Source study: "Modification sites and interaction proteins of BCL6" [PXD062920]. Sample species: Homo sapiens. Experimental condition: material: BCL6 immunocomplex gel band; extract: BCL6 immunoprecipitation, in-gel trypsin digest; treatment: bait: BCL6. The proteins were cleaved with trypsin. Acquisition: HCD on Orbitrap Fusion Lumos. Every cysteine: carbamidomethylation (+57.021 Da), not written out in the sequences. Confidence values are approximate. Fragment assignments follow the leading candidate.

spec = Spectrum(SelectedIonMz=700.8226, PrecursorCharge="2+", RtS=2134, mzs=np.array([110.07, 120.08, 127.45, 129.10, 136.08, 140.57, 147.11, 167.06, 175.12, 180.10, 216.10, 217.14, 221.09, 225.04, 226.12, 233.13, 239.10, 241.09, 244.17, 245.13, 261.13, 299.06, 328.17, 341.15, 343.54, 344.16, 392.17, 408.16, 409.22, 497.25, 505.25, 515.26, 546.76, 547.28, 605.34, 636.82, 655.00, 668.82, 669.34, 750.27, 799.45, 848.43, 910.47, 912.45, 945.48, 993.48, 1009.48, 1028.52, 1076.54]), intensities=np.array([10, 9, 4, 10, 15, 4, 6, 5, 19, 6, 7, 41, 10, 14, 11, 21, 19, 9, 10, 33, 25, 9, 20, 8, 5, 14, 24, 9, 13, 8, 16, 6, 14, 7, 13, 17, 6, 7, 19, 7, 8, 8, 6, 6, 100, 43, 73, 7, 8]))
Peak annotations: 945.48 y8-CH4SO; 1009.48 y8; 217.14 a2; 245.13 b2; 392.17 b3; 328.17 b3-CH4SO; 669.34 y5; 175.12 y1; 505.25 y8^2+; 136.08 immonium Y; 605.34 y5-CH4SO; 409.22 y3; 341.15 int. PQD; 848.43 y7-CH4SO
Peptide: MLM(+15.99)PQDIM(+15.99)AYR
Confidence in the match: 0.60
Other candidates: M(+15.99)LMPQDIM(+15.99)AYR, probability 0.35
Too few site-determining ions to place the modification firmly.
Protein match: B-cell lymphoma 6 protein (BCL6, P41182) | Location: 148-158 | Organism: Homo sapiens | Neutral mass: 1399.631 Da